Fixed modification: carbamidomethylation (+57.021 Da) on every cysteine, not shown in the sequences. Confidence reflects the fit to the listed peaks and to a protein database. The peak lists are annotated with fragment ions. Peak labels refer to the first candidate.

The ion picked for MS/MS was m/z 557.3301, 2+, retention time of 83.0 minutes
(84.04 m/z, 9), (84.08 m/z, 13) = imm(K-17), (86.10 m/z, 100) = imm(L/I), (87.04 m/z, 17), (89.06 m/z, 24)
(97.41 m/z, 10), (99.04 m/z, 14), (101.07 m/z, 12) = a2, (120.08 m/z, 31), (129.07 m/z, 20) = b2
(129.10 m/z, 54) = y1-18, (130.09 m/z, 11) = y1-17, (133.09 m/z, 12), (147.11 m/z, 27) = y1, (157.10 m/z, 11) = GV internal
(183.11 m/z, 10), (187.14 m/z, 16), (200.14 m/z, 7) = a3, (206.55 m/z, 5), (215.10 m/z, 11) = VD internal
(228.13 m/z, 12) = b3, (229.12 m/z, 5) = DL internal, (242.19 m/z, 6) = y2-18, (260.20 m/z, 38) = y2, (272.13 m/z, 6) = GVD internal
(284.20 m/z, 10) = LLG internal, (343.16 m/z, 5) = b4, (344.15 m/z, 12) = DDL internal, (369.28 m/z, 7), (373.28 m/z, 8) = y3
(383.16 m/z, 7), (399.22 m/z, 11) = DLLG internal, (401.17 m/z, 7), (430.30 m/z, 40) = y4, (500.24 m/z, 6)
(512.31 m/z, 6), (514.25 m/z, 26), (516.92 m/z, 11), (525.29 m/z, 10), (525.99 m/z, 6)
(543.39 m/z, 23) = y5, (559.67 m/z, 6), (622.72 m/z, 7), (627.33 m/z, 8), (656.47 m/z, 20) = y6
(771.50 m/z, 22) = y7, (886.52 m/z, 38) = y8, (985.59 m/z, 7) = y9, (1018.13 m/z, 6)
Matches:
  AGVDDLLGILK (prob. 99%)
PTMs: none
Chemical formula: C50H88N12O16
Monoisotopic mass: 1112.6441 Da
Error: +1.4 ppm
Measured neutral mass: 1112.646 Da
Order taken from the database: A1-G2

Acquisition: The sample was digested using trypsin. MS2 spectra: HCD, acquired on Q Exactive.